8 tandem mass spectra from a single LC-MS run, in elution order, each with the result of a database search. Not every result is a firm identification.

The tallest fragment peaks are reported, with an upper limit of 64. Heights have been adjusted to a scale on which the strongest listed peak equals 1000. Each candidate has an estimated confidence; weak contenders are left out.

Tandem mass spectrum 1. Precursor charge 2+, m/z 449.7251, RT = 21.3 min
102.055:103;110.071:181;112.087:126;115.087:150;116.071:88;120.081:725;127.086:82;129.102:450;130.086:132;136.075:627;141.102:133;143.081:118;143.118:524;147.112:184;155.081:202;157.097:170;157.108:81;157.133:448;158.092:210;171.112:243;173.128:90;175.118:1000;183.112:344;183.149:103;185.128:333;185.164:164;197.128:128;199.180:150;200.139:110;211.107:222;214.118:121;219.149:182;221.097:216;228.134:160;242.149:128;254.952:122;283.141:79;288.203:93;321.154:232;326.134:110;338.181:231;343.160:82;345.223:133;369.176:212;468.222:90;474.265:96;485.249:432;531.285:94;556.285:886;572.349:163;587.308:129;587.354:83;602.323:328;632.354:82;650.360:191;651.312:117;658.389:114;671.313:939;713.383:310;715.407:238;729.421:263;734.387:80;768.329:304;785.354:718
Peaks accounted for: 112.087: imm. R-NH3 | 120.081: imm. F | 136.075: imm. Y | 157.108: y1-H2O | 158.092: y1-NH3 | 175.118: y1 | 200.139: a2 | 211.107: b2-NH3 | 228.134: b2 | 321.154: y2-NH3 | 326.134: b3-NH3 | 338.181: y2 | 343.160: b3 | 468.222: y3-NH3 | 485.249: y3 | 556.285: y4 | 671.313: y5 | 768.329: y6-NH3 | 785.354: y6
Top candidate: LNDAFYR, 98%
Backbone bonds with an ion: 6 of 6

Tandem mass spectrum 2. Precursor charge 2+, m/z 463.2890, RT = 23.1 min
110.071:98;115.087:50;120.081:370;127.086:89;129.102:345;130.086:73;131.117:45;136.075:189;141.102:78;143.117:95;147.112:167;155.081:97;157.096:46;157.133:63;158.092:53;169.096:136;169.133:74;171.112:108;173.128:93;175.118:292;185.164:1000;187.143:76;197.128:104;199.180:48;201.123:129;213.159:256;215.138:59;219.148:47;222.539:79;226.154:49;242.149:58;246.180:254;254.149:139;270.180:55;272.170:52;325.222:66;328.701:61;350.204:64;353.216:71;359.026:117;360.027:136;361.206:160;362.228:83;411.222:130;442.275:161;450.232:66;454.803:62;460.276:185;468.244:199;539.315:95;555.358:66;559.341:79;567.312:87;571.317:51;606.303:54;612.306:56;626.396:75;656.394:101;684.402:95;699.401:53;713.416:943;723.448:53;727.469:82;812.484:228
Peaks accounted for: 127.086: int(GP-CO) | 129.102: y1-H2O | 130.086: y1-NH3 | 147.112: y1 | 155.081: int(GP) | 157.096: int(VG) | 169.133: int(PV-CO) | 185.164: a2 | 197.128: int(PV) | 213.159: b2 | 246.180: y2 | 254.149: int(VGP) | 270.180: b3 | 328.701: y6(2+) | 353.216: int(VGPV) | 361.206: y3 | 411.222: int(PVVD) | 460.276: y4 | 559.341: y5 | 656.394: y6 | 713.416: y7 | 812.484: y8
Top candidate: IVGPVVDVK, 99%
Backbone bonds with an ion: 8 of 8

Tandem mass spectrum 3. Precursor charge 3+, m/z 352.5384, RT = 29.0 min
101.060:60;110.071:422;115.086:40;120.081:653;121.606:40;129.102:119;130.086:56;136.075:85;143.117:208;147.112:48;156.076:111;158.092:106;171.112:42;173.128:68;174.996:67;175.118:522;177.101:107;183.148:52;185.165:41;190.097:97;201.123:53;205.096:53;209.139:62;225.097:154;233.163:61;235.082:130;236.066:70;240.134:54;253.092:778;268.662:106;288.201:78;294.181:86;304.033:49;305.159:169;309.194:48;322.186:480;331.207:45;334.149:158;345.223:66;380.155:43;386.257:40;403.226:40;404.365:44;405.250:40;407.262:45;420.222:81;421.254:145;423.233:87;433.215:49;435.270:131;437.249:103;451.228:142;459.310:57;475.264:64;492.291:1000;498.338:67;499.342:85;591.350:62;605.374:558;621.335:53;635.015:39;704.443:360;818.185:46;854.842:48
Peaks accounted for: 110.071: imm. H | 120.081: imm. F | 143.117: int(IG-CO) | 158.092: y1-NH3 | 171.112: int(IG) | 175.118: y1 | 225.097: int(DH-CO) | 253.092: int(DH) | 305.159: y2-NH3 | 322.186: y2 | 334.149: b3-H2O | 421.254: y7(2+) | 423.233: a4 | 433.215: b4-H2O | 435.270: y3 | 451.228: b4 | 475.264: y4-NH3 | 492.291: y4 | 605.374: y5 | 621.335: b6 | 704.443: y6
Top candidate: VDHVIGLFR, 99%
Backbone bonds with an ion: 7 of 8

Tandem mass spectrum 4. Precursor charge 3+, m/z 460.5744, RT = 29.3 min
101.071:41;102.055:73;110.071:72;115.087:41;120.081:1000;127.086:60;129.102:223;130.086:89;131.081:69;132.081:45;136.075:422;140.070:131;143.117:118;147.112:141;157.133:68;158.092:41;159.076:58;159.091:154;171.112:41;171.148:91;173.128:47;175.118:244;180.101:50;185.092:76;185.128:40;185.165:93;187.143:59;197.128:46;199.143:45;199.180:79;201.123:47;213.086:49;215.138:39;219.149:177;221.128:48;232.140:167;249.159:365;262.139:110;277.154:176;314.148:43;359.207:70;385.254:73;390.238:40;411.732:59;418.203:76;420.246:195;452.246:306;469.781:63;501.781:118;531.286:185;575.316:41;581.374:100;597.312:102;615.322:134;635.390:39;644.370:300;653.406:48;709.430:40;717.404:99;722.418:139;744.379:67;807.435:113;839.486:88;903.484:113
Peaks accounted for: 102.055: a1 | 120.081: imm. F | 129.102: y1-H2O | 130.086: y1-NH3 | 147.112: y1 | 159.091: imm. W | 213.086: b2-H2O | 359.207: y6(2+) | 420.246: y7-CH4SO(2+) | 452.246: y7(2+) | 469.781: y8-CH4SO(2+) | 501.781: y8(2+) | 575.316: y9(2+) | 653.406: y6-CH4SO | 717.404: y6 | 839.486: y7-CH4SO | 903.484: y7
Top candidate: ETFVWGRPM(+15.99)IK, 60%

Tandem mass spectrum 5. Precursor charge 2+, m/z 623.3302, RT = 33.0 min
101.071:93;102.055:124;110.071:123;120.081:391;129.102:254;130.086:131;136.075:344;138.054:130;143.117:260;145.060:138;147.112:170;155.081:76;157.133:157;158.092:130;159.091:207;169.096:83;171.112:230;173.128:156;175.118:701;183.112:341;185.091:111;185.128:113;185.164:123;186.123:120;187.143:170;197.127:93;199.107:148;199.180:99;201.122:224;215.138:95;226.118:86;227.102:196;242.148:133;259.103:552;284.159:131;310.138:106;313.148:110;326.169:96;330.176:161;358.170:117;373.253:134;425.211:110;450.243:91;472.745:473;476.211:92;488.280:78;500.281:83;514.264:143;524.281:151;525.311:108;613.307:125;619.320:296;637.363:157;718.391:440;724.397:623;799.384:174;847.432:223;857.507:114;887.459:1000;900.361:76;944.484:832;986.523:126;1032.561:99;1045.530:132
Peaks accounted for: 102.055: imm. E | 158.092: y1-NH3 | 173.128: a2 | 175.118: y1 | 183.112: b2-H2O | 201.122: b2 | 284.159: b3-H2O | 326.169: int(PEV) | 373.253: y3 | 472.745: y8(2+) | 488.280: y4 | 514.264: y9-H2O(2+) | 619.320: y5 | 718.391: y6 | 847.432: y7 | 944.484: y8 | 1045.530: y9
Top candidate: VTTPEVMDVVR, 99%
Backbone bonds with an ion: 8 of 10

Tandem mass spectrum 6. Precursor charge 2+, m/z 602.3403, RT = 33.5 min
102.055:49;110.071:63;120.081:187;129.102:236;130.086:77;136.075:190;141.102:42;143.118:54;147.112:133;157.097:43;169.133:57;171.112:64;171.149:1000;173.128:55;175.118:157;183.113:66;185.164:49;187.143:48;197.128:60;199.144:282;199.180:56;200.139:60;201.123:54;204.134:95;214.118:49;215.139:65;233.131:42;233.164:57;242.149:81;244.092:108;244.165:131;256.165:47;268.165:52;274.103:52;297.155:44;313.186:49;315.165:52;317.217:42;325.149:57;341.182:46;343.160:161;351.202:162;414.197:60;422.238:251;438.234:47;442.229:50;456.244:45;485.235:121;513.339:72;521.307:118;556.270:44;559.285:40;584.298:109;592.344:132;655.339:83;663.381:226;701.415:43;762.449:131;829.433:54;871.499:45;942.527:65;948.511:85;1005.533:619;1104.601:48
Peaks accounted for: none
Top candidate: no peptide assigned

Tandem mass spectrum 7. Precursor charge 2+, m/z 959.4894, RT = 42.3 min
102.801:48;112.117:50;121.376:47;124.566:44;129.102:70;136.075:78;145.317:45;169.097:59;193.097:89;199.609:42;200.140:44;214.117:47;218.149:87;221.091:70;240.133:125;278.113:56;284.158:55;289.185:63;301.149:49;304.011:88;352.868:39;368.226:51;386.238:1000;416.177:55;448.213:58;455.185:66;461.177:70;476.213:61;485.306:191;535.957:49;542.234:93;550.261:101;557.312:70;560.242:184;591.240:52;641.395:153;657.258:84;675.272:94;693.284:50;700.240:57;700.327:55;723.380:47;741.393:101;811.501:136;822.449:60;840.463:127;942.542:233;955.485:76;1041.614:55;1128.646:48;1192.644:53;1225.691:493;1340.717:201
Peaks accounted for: none
Top candidate: no reliable match

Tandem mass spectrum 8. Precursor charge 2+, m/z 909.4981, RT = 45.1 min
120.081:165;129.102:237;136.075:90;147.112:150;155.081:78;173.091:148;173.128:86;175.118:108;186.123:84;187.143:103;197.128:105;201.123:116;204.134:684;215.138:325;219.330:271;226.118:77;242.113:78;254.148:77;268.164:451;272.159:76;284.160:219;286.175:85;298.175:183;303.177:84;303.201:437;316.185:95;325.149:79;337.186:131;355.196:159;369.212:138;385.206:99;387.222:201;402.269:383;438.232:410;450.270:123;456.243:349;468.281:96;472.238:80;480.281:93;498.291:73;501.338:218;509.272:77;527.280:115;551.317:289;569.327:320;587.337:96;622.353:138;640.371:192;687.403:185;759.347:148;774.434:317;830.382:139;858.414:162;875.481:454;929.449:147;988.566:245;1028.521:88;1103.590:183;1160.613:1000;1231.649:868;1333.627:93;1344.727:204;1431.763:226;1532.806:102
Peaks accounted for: none
Top candidate: not identified

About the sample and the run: Digestion was done with trypsin.